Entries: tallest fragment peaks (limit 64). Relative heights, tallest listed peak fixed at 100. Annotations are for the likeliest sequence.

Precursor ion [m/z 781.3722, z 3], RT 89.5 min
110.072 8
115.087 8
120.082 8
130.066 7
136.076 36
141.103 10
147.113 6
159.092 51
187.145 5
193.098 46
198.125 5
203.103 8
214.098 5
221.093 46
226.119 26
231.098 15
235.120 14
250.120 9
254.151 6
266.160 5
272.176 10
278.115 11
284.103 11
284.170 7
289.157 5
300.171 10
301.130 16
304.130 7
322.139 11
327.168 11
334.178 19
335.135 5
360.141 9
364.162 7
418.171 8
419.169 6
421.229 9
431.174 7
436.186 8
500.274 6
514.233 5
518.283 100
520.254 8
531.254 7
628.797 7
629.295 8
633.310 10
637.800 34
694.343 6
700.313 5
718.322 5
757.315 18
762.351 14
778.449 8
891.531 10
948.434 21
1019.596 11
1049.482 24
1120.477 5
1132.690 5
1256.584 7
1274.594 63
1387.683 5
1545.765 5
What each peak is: 284.170: y2+ +EK(+8) | 421.229: y3+ +H | 518.283: y4+ +P | 633.310: y5+ +D | 762.351: y6+ +E | 948.434: y7+ +W | 1049.482: y8+ +T | 1274.594: y10+ +PQ | 637.800: y10++ | 1387.683: y11+ +L | 694.343: y11++ | 221.093: b2+ +GY | 334.178: b3+ +I | 520.254: b4+ +W | 266.160: y2-H2O+ | 500.274: y4-H2O+ | 1256.584: y10-H2O+ | 628.797: y10-H2O++ | 193.098: a2+ | 198.125: internal-PQ-CO | 226.119: internal-PQ | 235.120: internal-PH | 250.120: internal-NY-CO | 272.176: internal-IW-CO | 278.115: internal-NY | 300.171: internal-IW | 301.130: internal-WN | 304.130: internal-YGT-H2O | 322.139: internal-YGT | 327.168: internal-PQT | 335.135: internal-NYG | 364.162: internal-PHE | 436.186: internal-NYGT | 757.315: internal-PQTWED | 110.072: immonium H | 136.076: immonium Y | 159.092: immonium W | 629.295: y10-H2O++ iso1
Possible sequences:
1. GYIWNYGTLPQTWEDPHEK(+8): near certain, 99%
Modifications: a heavy SILAC label on K19
Elemental formula: C103[13C]6H148N24[15N]2O32
Monoisotopic mass: 2341.0895 Da
Bonds covered: 12 of 18
Protein: Inorganic pyrophosphatase 2, mitochondrial (PPA2, Q9H2U2)
Protein positions: 137-155
Species: Homo sapiens
Measured neutral mass: 2341.095 Da
Residues the ladder does not order: G1-Y2, N5-T8, P10-Q11, E18-K19

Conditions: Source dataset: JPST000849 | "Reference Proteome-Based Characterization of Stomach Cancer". This sample is of Homo sapiens origin. Sample details: strain: SNU-16; material: cells; health: stomach cancer; fraction: fraction 6. Peptides were generated by digestion with trypsin. Acquisition: HCD on Q Exactive.